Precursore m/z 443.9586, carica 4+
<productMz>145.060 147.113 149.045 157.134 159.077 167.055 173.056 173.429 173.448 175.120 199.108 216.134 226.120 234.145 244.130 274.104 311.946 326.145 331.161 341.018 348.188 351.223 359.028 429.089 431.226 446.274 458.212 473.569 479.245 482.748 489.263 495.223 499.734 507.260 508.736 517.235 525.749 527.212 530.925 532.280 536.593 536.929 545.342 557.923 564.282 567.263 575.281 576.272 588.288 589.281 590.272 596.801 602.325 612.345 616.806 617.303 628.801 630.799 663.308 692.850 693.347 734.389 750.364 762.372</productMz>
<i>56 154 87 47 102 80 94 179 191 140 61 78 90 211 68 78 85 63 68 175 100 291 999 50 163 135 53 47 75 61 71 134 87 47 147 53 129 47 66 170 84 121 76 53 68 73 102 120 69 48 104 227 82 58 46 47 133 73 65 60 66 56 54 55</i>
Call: TGDDKEVRDYVM(ox)NSK, probability 99%
Mods: oxidation on M12; Calculated mass: 1771.8047 Da; Intensity explained: 33%; Cleavages seen: 12 of 14; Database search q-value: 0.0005; Organism: Clostridioides difficile; Measured neutral mass: 1771.805 Da
Ions assigned: y1 147.11 | y2 234.15 | y3 348.19 | y4 495.22 | y9(2+) 564.28 | y10(2+) 628.80 | y11(2+) 692.85 | y12(2+) 750.36 | y14(3+) 557.92 | b2 159.08 | b3 274.10 | b9(2+) 508.74 | b10(2+) 590.27 | y2-H2O 216.13 | y3-NH3 331.16 | y4-CH4SO 431.23 | y9-CH4SO(2+) 532.28 | y10-CH4SO(2+) 596.80 | b9-H2O(2+) 499.73 | b11-H2O(2+) 630.80 | y11(2+) M+1 693.35

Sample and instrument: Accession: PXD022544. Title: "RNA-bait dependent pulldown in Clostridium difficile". Species sampled: Clostridioides difficile 630. RNA-binding proteins of Clostridium difficile strain 630 were captured from cell lysate with biotinylated bait RNAs on streptavidin beads and identified by mass spectrometry. The sample: strain: 630; material: cell lysate; extract: RNA-bait pull-down eluate (streptavidin beads). The proteins underwent trypsin digestion. MS instrument: Orbitrap Fusion | fragmentation: HCD.